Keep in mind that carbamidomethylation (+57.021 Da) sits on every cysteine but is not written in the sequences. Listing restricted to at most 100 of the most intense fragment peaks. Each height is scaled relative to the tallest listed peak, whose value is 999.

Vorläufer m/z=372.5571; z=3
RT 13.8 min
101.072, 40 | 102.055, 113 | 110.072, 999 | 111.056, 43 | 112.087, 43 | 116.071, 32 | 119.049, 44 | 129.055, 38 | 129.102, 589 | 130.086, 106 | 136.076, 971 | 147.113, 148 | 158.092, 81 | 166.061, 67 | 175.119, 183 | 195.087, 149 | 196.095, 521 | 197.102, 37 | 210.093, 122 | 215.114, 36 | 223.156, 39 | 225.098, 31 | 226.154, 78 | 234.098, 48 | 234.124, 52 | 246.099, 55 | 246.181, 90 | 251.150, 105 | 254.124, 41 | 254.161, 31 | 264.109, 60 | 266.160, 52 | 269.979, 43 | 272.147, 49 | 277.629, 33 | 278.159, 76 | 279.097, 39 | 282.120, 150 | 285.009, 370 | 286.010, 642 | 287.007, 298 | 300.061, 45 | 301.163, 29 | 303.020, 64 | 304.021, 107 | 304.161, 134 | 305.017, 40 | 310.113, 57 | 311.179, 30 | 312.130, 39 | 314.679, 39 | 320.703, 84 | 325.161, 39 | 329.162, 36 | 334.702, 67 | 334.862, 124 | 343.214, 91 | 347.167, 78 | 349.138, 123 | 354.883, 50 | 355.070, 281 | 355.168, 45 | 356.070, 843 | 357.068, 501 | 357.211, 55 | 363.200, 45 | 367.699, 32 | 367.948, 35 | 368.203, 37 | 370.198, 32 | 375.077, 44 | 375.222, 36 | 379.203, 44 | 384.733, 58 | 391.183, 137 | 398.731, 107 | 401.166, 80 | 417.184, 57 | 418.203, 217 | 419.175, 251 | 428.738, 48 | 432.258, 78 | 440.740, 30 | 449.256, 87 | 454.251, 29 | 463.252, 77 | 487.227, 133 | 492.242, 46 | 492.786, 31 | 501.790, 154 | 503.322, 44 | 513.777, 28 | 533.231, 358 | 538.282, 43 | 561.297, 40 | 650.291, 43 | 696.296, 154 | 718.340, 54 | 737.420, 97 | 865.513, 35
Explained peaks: E immonium at 102.055; H immonium at 110.072; y1-H2O at 129.102; y1-NH3 at 130.086; Y immonium at 136.076; y1 at 147.113; a2 at 223.156; y2 at 246.181; b2 at 251.150; y8(3+) at 334.862; y3-H2O at 357.211; y3 at 375.222; y8-H2O(2+) at 492.786; y8(2+) at 501.790; y4 at 503.322; y6 at 737.420; y7 at 865.513
Ranking: {"LHKAYKEVK": "99%"}
Monoisotopic mass: 1114.6499 Da
Matched intensity: 30%
Backbone bonds with an ion: 7 of 8
Source protein: ATP synthase peripheral stalk subunit b, mitochondrial (Atp5pb, Q9CQQ7)
Location: 186-194
Probable co-eluting peptide: RPGGSQGKPEETSR/4 at m/z 372.19, with y1 at 175.119; b2 at 254.161; y3 at 363.200; b4 at 368.203; y4 at 492.242; y6 at 718.340

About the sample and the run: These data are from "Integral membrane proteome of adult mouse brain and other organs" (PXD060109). Source species: Mus musculus. Peptides were generated by digestion with trypsin.